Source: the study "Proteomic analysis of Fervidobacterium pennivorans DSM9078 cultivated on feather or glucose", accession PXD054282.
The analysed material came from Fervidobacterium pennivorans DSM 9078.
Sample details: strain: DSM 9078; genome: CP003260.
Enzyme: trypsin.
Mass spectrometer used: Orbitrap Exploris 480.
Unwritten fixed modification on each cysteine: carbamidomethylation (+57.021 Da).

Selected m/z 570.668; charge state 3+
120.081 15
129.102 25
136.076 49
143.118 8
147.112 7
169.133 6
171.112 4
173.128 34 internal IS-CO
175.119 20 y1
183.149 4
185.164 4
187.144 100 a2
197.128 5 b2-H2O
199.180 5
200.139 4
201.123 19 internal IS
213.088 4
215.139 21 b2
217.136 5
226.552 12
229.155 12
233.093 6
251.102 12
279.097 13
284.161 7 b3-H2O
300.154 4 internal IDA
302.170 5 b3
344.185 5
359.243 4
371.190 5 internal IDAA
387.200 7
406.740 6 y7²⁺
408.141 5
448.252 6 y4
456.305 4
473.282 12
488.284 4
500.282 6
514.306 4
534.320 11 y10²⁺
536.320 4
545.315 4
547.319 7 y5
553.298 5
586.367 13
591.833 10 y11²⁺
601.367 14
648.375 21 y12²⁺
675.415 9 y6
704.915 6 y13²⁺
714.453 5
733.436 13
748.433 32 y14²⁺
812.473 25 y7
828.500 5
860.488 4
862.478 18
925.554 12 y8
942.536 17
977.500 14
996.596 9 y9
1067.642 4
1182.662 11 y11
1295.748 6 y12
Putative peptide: TISIIDAAIHKVSSVR
Match confidence: confident
Mods: none; Elemental formula: C75H132N22O23; Theoretical neutral mass: 1708.9836 Da; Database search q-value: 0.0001; Protein match: Flagellin (Ferpe_1852, H9UEF9); Position in protein: 302-317